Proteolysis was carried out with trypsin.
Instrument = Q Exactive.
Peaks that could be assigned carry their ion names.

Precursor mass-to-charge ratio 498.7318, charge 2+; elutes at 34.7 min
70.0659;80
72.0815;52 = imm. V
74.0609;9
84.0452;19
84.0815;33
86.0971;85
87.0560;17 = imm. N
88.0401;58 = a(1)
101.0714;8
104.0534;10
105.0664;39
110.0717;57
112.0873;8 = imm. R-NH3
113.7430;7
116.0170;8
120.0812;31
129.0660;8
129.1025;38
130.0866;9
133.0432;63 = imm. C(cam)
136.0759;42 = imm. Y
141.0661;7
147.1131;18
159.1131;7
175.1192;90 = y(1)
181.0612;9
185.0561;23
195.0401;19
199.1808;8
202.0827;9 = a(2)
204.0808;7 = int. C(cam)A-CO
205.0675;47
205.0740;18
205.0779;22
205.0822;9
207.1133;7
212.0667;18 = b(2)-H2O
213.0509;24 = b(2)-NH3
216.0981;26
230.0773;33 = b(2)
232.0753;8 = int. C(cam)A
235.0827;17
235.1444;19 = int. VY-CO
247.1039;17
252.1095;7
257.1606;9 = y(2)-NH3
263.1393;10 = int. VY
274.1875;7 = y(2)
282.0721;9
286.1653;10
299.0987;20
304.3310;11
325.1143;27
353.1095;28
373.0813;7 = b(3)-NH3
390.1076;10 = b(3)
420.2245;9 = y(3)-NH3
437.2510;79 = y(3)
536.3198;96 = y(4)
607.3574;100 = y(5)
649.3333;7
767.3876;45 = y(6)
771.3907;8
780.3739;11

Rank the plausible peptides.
{"DNC(cam)AVYVR": "confident"}

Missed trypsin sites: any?
Zero.

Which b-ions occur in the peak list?
b2 and b3.

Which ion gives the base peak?
The ion y(5) gives the peak at m/z 607.3574; it corresponds to the last 5 residues (AVYVR), charge 1+.

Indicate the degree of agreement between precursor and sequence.
That is an error of -0.4 ppm, since the calculated m/z is 498.7320.